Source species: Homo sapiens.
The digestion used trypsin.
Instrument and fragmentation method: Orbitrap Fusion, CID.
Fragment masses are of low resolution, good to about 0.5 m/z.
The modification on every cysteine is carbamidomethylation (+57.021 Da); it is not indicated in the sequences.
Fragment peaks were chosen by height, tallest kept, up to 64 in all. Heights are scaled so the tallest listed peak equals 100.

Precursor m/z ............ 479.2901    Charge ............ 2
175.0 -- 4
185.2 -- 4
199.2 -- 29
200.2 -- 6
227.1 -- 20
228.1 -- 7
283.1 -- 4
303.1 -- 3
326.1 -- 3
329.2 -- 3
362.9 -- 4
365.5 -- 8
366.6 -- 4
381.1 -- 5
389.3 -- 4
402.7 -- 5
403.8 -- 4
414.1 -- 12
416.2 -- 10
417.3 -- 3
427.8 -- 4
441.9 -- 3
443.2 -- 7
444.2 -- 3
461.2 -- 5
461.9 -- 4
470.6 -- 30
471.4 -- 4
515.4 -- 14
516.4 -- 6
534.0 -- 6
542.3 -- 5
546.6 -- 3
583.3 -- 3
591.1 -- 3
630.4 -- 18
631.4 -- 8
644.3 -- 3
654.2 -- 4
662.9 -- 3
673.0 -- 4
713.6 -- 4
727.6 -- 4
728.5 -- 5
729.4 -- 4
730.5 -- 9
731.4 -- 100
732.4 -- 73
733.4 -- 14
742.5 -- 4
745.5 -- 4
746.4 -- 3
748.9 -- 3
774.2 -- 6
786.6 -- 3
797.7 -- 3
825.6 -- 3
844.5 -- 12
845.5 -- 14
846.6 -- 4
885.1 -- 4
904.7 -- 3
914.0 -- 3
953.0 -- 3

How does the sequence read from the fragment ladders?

The precursor at m/z 479.2901 with charge 2+ has a neutral mass of 956.566 Da.

Reading the y ions from the C-terminus, with water plus a proton (19.018) as the start:
y2 303.1: +284.1 = possibly F + H, or H + M(+15.99), or K/Q + R
y3 416.2: +113.1 = L/I
y4 515.4: +99.2 = V
y5 630.4: +115.0 = D
y6 731.4: +101.0 = T
y7 844.5: +113.1 = L/I
Spacing between the final y ion and MH+: 113.1 = L/I

b series | from N-terminus | start H+ (1.007):
b2 227.1: +226.1 = possibly E + P, or L/I + L/I
b4 443.2: +216.1 = possibly D + T, or E + S
b5 542.3: +99.1 = V
From the last b ion to the whole peptide (MH+, less water): 397.3 = a stretch that the mass alone does not identify

These steps get as far as LLTDVL{284.1}, leaving the gaps open. Any L could be I.

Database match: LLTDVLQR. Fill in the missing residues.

The gap of 284.1 is QR, calculated 284.160.
Peptide mass: 956.565 Da (calculated).

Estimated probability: 99%
Peak labels: [(303.1, "y2"), (416.2, "y3"), (515.4, "y4"), (630.4, "y5"), (731.4, "y6"), (844.5, "y7"), (227.1, "b2"), (443.2, "b4"), (542.3, "b5"), (199.2, "a2"), (470.6, "prec-H2O^2"), (417.3, "y3 isotope"), (444.2, "b4 isotope"), (516.4, "y4 isotope"), (631.4, "y5 isotope")]